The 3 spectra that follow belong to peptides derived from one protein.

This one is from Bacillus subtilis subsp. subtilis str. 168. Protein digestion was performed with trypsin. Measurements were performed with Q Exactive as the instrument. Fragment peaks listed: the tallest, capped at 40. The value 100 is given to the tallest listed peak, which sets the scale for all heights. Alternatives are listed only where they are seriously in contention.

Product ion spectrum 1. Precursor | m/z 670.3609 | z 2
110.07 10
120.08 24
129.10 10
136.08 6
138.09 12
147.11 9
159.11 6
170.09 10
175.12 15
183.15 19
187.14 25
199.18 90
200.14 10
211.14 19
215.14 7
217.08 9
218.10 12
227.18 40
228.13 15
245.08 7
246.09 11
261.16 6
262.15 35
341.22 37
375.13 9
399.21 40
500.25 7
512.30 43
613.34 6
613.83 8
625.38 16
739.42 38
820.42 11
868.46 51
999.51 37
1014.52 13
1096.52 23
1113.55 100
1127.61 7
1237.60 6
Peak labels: 110.07 immonium H, 175.12 y1, 199.18 a2, 200.14 int. LN-CO, 218.10 int. NM-CO, 227.18 b2, 228.13 int. LN, 246.09 int. NM, 262.15 y2, 341.22 b3, 375.13 int. NME, 399.21 y3, 500.25 y8++, 512.30 y4, 625.38 y5, 739.42 y6, 868.46 y7, 999.51 y8, 1096.52 y9-NH3, 1113.55 y9
Possible sequences:
1) LLNMENILHSR (confidence 99%)

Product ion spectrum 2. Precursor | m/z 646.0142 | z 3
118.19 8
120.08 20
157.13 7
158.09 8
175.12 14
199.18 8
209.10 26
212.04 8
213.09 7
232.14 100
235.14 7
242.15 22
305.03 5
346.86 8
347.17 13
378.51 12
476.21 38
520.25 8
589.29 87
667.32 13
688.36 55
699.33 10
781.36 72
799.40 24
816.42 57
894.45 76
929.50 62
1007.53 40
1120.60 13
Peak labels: 120.08 immonium F, 158.09 y1-NH3, 175.12 y1, 209.10 b2, 213.09 int. PD, 232.14 y2, 242.15 int. LQ, 347.17 y3, 476.21 y4, 520.25 b5, 589.29 y5, 667.32 b6, 688.36 y6, 781.36 b7, 799.40 y7-NH3, 816.42 y7, 894.45 b8, 929.50 y8, 1007.53 b9, 1120.60 b10
Possible sequences:
1) AHPDVFNILLQVLEDGR (confidence 99%)

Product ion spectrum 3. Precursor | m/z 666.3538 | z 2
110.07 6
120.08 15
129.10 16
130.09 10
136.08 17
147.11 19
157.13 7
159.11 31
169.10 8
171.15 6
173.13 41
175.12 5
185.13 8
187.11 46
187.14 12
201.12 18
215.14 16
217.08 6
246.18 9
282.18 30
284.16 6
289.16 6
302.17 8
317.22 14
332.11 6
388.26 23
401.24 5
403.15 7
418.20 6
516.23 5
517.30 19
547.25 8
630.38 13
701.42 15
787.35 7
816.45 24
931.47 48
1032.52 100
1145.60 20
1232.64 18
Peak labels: 129.10 y1-H2O, 130.09 y1-NH3, 147.11 y1, 157.13 int. AI-CO, 159.11 a2, 169.10 b2-H2O, 173.13 int. SI-CO, 185.13 int. AI, 187.11 b2, 187.14 int. IT-CO, 201.12 int. SI, 215.14 int. IT, 217.08 int. TD, 246.18 y2, 282.18 b3-H2O, 284.16 int. SIT-H2O, 302.17 int. SIT, 317.22 y3, 332.11 int. TDD, 388.26 y4, 401.24 b4, 403.15 int. TDDA, 517.30 y5, 630.38 y6, 701.42 y7, 816.45 y8, 931.47 y9, 1032.52 y10, 1145.60 y11, 1232.64 y12
Possible sequences:
1) VSITDDAIEAAVK (confidence 99%)

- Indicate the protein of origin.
  Negative regulator of genetic competence ClpC/MecB (clpC, P37571).

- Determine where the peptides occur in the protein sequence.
  VSITDDAIEAAVK (364-376), LLNMENILHSR (499-509), AHPDVFNILLQVLEDGR (622-638).

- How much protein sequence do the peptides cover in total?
  The peptides cover 41 of the 810 residues, i.e. 5%.